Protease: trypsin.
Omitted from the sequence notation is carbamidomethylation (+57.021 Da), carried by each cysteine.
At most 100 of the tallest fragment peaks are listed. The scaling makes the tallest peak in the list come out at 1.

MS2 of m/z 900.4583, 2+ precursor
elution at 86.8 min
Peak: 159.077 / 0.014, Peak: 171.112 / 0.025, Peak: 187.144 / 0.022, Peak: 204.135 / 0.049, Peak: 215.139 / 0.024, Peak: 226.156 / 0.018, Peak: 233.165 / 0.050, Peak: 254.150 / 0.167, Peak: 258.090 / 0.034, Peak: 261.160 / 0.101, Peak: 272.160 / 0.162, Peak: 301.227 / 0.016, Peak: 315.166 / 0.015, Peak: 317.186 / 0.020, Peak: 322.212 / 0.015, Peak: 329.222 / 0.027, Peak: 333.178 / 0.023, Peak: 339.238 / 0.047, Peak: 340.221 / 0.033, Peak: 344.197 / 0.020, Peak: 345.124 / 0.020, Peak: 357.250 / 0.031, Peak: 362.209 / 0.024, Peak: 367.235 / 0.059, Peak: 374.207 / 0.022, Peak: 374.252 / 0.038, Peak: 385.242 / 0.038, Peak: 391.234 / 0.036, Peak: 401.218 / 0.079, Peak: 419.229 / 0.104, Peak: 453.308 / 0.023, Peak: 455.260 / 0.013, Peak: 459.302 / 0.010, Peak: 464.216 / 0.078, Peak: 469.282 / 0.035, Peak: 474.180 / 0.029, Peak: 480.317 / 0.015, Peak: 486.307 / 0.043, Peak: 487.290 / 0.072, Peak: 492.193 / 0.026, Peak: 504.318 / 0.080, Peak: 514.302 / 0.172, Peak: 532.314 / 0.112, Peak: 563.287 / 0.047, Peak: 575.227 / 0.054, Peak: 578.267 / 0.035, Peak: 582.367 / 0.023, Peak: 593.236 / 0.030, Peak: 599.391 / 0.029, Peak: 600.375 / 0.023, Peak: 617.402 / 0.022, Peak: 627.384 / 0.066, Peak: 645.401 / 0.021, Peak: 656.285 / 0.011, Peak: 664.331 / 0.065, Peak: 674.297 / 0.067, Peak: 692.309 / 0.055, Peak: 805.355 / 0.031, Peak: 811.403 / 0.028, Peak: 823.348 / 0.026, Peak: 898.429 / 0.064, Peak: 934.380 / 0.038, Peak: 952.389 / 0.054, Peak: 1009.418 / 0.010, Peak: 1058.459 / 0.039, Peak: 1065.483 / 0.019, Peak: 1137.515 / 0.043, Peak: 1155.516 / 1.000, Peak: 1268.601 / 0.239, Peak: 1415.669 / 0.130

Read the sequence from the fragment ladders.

For the precursor at m/z 900.4583 in charge state 2+, the neutral mass is 1798.902 Da.

From a start of water plus a proton (19.018), the y ions read from the C-terminal end:
y2 204.135: +185.117 = a gap, perhaps G + K
y3 333.178: +129.043 = E
y4 464.216: +131.038 = M
y5 563.287: +99.071 = V
y6 664.331: +101.044 = T
y7 811.403: +147.072 = F
y8 898.429: +87.026 = S
y9 1058.459: +160.030 = C(+57.02)
y10 1155.516: +97.057 = P
y11 1268.601: +113.085 = L/I
y12 1415.669: +147.068 = F
Delta mass, final y ion to intact peptide (MH+): 384.24 = a gap, left open

b series from the N-terminal end, starting value H+ (1.007):
b2 171.112: +170.105 = a gap, perhaps A + V, or G + L/I
b3 272.160: +101.048 = T
b4 385.242: +113.082 = L/I
b5 532.314: +147.072 = F
b6 645.401: +113.087 = L/I

Putting the steps together: <gap 170.105>TLFLPCSFTVME<gap 185.117>. This is not a full sequence. I and L are not distinguished.

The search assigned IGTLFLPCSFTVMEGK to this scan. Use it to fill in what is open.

170.105: IG, 170.106 by calculation
185.117: GK, 185.116 by calculation
Calculated mass 1798.900 Da; observed 1798.902 Da.

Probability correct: 0.99
Marked peaks: 204.135 = y(2), 333.178 = y(3), 464.216 = y(4), 563.287 = y(5), 664.331 = y(6), 811.403 = y(7), 898.429 = y(8), 1058.459 = y(9), 1155.516 = y(10), 578.267 = y(10)++, 1268.601 = y(11), 1415.669 = y(12), 171.112 = b(2), 272.160 = b(3), 385.242 = b(4), 532.314 = b(5), 645.401 = b(6), 315.166 = y(3)-H2O, 1137.515 = y(10)-H2O, 254.150 = b(3)-H2O, 367.235 = b(4)-H2O, 514.302 = b(5)-H2O, 627.384 = b(6)-H2O, 357.250 = a(4), 504.318 = a(5), 617.402 = a(6), 159.077 = int(GT), 187.144 = int(TL-CO), 215.139 = int(TL), 233.165 = int(LF-CO), 258.090 = int(PC), 261.160 = int(LF), 344.197 = int(TLF-H2O), 345.124 = int(PCS), 362.209 = int(TLF), 419.229 = int(GTLF), 492.193 = int(PCSF), 593.236 = int(PCSFT), 692.309 = int(PCSFTV)